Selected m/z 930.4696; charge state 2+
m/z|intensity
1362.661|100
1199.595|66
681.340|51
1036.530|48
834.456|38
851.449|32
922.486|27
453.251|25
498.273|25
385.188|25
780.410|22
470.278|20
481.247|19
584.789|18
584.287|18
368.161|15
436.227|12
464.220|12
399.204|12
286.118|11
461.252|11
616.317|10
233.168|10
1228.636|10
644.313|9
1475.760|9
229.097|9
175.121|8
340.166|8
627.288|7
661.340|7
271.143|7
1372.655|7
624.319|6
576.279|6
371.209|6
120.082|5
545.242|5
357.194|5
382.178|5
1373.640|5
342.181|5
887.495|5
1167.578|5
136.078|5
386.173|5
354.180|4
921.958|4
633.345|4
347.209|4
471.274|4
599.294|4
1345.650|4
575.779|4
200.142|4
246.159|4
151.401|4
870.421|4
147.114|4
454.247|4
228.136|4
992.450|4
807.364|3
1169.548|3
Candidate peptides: {"VGNNIYYNAAVGYNTAR": "near certain, 99%"}
Chemical formula: C82H122N24O26 | Explained intensity: 68% | Bond coverage: 14 of 16 | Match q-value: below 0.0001
Interpreted peaks: 175.121 = y1; 246.159 = y2; 347.209 = y3; 461.252 = y4; 624.319 = y5; 681.340 = y6; 780.410 = y7; 851.449 = y8; 922.486 = y9; 1036.530 = y10; 1199.595 = y11; 1362.661 = y12; 1475.760 = y13; 271.143 = b3; 385.188 = b4; 498.273 = b5; 661.340 = b6; 368.161 = b4-17; 481.247 = b5-17; 644.313 = b6-17; 357.194 = a4; 470.278 = a5; 633.345 = a6; 921.958 = prec-17(2+); 200.142 = internal NI-28; 228.136 = internal NI; 229.097 = internal NN; 286.118 = internal GNN; 342.181 = internal NNI; 399.204 = internal GNNI; 136.078 = imm Y

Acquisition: The sample: material: bacterial cells; medium: meat simulation medium; time: exponential growth phase. Cleaved with trypsin. Precursors were fragmented using HCD; instrument: Q Exactive HF-X.